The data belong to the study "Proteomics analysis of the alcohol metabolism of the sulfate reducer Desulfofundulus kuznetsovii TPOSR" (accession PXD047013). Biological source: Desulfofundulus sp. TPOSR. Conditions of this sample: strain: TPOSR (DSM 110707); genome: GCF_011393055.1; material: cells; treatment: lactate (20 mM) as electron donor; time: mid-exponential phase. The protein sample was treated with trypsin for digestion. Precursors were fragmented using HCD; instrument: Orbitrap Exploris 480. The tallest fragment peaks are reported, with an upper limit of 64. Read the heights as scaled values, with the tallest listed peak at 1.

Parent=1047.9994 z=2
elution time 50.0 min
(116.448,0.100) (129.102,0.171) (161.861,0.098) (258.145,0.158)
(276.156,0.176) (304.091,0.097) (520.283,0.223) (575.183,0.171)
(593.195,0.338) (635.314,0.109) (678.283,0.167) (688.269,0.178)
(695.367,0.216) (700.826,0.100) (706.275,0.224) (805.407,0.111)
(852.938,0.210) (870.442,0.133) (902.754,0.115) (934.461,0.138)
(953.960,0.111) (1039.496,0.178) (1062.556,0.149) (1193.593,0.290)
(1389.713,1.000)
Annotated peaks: 129.102: y1-H2O, 258.145: y2-H2O, 276.156: y2, 520.283: y4, 575.183: b6-H2O, 593.195: b6, 635.314: y5, 678.283: a7, 688.269: b7-H2O, 695.367: y12++, 706.275: b7, 805.407: y7, 852.938: y15++, 934.461: y8, 953.960: y17++, 1039.496: parent-NH3++, 1062.556: y9, 1193.593: y10, 1389.713: y12
Peptide candidates:
- MGSDSDLPVMKEAVDMLEK, probability 99%
Modifications: none
Precursor error: +7.6 ppm
Cleavages seen: 11 of 18
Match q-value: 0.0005
Neutral mass: 2093.984 Da
Cleavage: one end was not made by the enzyme